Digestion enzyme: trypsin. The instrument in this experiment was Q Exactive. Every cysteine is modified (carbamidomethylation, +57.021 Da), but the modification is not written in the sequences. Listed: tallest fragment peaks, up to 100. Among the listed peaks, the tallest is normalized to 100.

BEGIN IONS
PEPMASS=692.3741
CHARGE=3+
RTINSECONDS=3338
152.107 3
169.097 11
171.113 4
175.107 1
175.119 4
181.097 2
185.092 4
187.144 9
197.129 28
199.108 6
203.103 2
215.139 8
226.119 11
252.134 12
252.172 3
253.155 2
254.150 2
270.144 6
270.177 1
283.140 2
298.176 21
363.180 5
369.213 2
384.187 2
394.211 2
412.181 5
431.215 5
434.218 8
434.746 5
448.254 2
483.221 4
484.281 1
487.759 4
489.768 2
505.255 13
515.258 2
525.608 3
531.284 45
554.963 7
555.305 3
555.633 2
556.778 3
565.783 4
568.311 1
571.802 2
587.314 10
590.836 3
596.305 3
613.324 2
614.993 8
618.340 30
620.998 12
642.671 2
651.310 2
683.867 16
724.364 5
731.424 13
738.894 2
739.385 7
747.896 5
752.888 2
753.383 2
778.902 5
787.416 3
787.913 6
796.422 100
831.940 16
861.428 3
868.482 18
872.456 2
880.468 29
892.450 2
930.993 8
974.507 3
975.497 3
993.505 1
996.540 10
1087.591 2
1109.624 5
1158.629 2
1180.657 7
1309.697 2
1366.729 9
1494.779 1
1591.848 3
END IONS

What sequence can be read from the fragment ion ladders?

The precursor at m/z 692.3741, charge 3+, has a neutral mass of 2074.100 Da.

Stepping through the y ions from the C-terminus, beginning from water plus a proton (19.018):
y1 175.119: +156.101 = R
y3 363.180: +188.061 = a gap that fits G + M, or S + T (order open)
y4 434.218: +71.038 = A
y5 505.255: +71.037 = A
y6 618.340: +113.085 = L/I
y7 731.424: +113.084 = L/I
y8 868.482: +137.058 = H
y9 996.540: +128.058 = Q
y10 1109.624: +113.084 = L/I
y11 1180.657: +71.033 = A
y12 1309.697: +129.040 = E
y13 1366.729: +57.032 = G
y14 1494.779: +128.050 = Q
y15 1591.848: +97.069 = P
Between the last y ion and the whole peptide (MH+): 483.26 = a gap, not read here

b-ion ladder, read starting at the N-terminus, from a single proton (1.007):
b2 215.139: +214.132 = a gap that fits L/I + T (order open)
b? 484.281: +269.142 = a gap, not read here

The steps fix [gap 214.132][gap 269.142]PQGEALQHLLAA[gap 188.061]R, where a mass stands for residues that they leave open. Each L may be isoleucine.

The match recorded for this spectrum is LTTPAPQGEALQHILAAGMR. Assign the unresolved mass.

LT weighs 214.132, for the gap of 214.132.
TPA weighs 269.138, for the gap of 269.142.
GM weighs 188.062, for the gap of 188.061.
The whole peptide comes to 2074.099 Da, against 2074.100 measured.

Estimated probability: 99%
Interpreted peaks: int(PA) = 169.097, int(TP-28) = 171.113, int(TT-28) = 175.107, y1 = 175.119, int(TP-18) = 181.097, int(TT-18) = 185.092, a2 = 187.144, b2-18 = 197.129, int(TP) = 199.108, int(TT) = 203.103, b2 = 215.139, int(PQ) = 226.119, int(TPA-18) = 252.134, int(TPA) = 270.144, int(PQG) = 283.140, b3-18 = 298.176, y3 = 363.180, int(PAPQ) = 394.211, int(PQGE) = 412.181, y4 = 434.218, y8^2 = 434.746, int(PQGEA) = 483.221, b5 = 484.281, y5 = 505.255, y17^3 = 587.314, y11^2 = 590.836, int(PQGEAL) = 596.305, y6 = 618.340, y18^3 = 620.998, y13^2 = 683.867, y7 = 731.424, y14-18^2 = 738.894, y14-17^2 = 739.385, y14^2 = 747.896, y15-18^2 = 787.416, y15-17^2 = 787.913, y15^2 = 796.422, y16^2 = 831.940, y8 = 868.482, y17^2 = 880.468, y18^2 = 930.993, y9 = 996.540, y10 = 1109.624, y11 = 1180.657, y12 = 1309.697, y13 = 1366.729, y14 = 1494.779, y15 = 1591.848